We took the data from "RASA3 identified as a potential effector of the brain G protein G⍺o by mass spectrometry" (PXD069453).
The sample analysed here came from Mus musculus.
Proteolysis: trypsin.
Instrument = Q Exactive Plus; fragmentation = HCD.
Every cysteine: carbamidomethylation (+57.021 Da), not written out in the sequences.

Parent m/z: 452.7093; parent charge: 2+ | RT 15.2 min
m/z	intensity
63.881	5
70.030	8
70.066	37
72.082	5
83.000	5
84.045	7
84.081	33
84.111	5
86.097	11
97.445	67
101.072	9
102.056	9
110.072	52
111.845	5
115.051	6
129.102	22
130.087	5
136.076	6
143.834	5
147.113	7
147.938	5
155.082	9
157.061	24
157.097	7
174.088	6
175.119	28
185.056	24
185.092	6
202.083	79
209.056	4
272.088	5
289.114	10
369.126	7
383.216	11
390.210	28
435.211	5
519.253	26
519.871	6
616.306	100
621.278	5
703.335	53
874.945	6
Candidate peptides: {"SNSPENTR": 0.99}
Modifications: none; Formula: C34H57N13O16; Calculated monoisotopic mass: 903.4046 Da; Precursor error: -0.6 ppm; From protein: Phospholipid phosphatase-related protein type 4 (Plppr4, Q7TME0)
Annotated peaks:
63.881	5	unknown
70.030	8	unknown
70.066	37	imm. P
72.082	5	unknown
83.000	5	unknown
84.045	7	imm. E-18
84.081	33	unknown
84.111	5	unknown
86.097	11	unknown
97.445	67	unknown
101.072	9	unknown
102.056	9	imm. E
110.072	52	unknown
111.845	5	unknown
115.051	6	unknown
129.102	22	unknown
130.087	5	unknown
136.076	6	unknown
143.834	5	unknown
147.113	7	unknown
147.938	5	unknown
155.082	9	unknown
157.061	24	unknown
157.097	7	internal-SP-28
174.088	6	a2
175.119	28	y1
185.056	24	b2-17
185.092	6	internal-SP
202.083	79	b2
209.056	4	unknown
272.088	5	b3-17
289.114	10	b3
369.126	7	unknown
383.216	11	unknown
390.210	28	y3
435.211	5	unknown
519.253	26	y4
519.871	6	unknown
616.306	100	y5
621.278	5	unknown
703.335	53	y6
874.945	6	unknown